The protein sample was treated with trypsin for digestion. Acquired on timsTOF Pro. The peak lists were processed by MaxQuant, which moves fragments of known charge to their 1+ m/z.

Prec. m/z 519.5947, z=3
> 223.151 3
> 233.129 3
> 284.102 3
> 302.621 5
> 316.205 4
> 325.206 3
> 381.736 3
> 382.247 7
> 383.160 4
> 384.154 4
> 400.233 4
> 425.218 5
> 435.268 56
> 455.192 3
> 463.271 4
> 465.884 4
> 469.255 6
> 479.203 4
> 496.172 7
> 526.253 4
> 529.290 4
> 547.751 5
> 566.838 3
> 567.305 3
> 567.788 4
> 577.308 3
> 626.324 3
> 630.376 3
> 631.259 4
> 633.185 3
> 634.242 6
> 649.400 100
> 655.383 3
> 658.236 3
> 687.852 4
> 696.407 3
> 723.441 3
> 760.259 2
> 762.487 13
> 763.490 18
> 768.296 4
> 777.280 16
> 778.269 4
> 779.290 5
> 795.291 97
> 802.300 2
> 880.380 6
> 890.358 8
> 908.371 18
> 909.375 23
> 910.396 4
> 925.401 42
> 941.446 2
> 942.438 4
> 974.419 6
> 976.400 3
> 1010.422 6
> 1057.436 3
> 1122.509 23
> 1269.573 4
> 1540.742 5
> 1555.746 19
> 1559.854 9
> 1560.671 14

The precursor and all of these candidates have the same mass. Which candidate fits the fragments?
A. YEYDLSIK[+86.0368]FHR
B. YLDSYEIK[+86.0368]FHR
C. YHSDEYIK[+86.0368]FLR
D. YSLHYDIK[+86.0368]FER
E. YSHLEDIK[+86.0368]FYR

It's C: YHSDEYIK[+86.0368]FLR. The counts of b and y ions that match are 0 for A, 0 for B, 9 for C, 0 for D and 0 for E.

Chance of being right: 90%
Assignments:
435.268: y3
649.400: y4
325.206: y4 2+
762.487: y5
463.271: y6 2+
795.291: b6
908.371: b7
1122.509: b8
1269.573: b9
777.280: b6-H2O
890.358: b7-H2O
880.380: a7